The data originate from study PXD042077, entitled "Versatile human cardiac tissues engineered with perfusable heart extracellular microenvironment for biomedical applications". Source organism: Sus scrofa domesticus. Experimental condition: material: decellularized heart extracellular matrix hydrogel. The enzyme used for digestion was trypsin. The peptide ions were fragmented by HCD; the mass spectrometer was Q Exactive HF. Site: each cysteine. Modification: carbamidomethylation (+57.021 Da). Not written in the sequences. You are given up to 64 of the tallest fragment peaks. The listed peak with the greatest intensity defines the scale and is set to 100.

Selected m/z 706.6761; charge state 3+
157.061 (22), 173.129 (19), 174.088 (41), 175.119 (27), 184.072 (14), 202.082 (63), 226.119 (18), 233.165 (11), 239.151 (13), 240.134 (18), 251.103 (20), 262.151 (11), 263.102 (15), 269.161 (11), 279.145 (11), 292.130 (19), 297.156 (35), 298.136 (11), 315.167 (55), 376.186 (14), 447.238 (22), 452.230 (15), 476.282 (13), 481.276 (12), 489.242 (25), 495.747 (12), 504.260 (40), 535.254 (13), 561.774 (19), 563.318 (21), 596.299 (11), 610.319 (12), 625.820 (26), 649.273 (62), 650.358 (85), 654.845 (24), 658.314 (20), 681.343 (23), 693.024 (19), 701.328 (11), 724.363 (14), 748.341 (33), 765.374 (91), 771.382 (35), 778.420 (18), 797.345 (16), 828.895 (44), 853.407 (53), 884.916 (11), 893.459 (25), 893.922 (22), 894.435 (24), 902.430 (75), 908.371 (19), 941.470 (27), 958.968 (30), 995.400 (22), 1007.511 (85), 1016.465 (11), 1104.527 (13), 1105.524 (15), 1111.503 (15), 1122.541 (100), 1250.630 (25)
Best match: NSLFDYQKN(+0.98)NKDSSTLSR
Estimated probability: 0.98
PTMs: deamidation on N9; Calculated monoisotopic mass: 2117.0025 Da; Precursor mass error: +1.9 ppm; Explained intensity: 61%; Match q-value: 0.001
Peak assignments:
m/z 1122.54: y10
m/z 765.37: y7
m/z 1007.51: y9
m/z 902.43: y15++
m/z 202.08: b2
m/z 315.17: b3
m/z 828.90: y14++
m/z 174.09: a2
m/z 504.26: y9++
m/z 771.38: y13++
m/z 297.16: b3-H2O
m/z 748.34: y7-NH3
m/z 958.97: y16++
m/z 175.12: y1
m/z 625.82: y11++
m/z 1250.63: y11
m/z 681.34: y12-NH3++
m/z 893.92: y15-NH3++
m/z 447.24: y8++
m/z 563.32: y5
m/z 561.77: y10++
m/z 292.13: int. YQ
m/z 1111.50: b9
m/z 1105.52: y10-H2O iso1
m/z 263.10: int. FD
m/z 376.19: int. LFD
m/z 184.07: b2-H2O
m/z 535.25: int. DYQK
m/z 1104.53: y10-H2O
m/z 476.28: y4
m/z 495.75: y9-NH3++
m/z 298.14: b3-NH3
m/z 262.15: y2